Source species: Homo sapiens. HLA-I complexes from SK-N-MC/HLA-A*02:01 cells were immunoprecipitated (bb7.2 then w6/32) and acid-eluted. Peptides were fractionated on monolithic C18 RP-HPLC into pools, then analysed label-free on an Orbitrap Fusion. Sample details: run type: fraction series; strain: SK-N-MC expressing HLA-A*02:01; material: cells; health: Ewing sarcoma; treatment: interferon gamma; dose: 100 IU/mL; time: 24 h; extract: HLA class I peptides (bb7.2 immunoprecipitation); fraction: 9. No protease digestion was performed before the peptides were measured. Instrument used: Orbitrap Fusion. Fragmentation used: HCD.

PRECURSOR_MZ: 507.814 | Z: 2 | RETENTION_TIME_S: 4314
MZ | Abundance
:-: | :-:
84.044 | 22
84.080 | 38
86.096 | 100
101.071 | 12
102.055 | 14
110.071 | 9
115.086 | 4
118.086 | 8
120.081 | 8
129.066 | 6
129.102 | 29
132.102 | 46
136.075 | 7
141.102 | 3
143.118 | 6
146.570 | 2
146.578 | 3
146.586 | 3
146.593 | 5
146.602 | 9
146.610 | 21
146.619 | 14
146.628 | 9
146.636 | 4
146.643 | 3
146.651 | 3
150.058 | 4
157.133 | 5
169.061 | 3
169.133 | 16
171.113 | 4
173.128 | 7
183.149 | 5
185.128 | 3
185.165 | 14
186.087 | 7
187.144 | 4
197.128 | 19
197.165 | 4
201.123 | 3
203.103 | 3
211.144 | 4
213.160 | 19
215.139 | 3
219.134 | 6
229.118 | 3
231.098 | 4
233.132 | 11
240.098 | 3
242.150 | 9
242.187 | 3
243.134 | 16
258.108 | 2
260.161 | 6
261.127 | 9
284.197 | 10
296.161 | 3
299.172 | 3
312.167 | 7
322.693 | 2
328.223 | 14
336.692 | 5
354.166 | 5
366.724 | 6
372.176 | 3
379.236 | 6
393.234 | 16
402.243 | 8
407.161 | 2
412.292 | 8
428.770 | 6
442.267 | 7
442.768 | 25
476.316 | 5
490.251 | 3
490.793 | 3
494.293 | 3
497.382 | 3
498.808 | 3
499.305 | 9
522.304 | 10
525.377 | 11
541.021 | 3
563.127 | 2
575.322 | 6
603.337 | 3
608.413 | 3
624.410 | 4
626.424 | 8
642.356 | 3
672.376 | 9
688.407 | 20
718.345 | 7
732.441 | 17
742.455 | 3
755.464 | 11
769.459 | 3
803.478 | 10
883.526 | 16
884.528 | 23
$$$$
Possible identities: {"KLGLLTEQL": "confident, 99%"}
Modifications: none | Calculated mass: 1013.6121 Da | Matched intensity: 41% | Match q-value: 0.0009
Ions assigned: 84.04 = imm E-H2O, 84.08 = imm K-NH3, 86.10 = imm L/I, 101.07 = imm Q, 102.06 = imm E, 132.10 = y1, 242.15 = y2-H2O, 242.19 = b2, 243.13 = y2-NH3, 260.16 = y2, 284.20 = int. LGL, 328.22 = int. LLT, 372.18 = y3-NH3, 412.29 = b4, 442.27 = b8++, 490.25 = y4, 497.38 = a5, 498.81 = prec-H2O++, 499.31 = prec-NH3++, 525.38 = b5, 603.34 = y5, 608.41 = b6-H2O, 626.42 = b6, 755.46 = b7, 883.53 = b8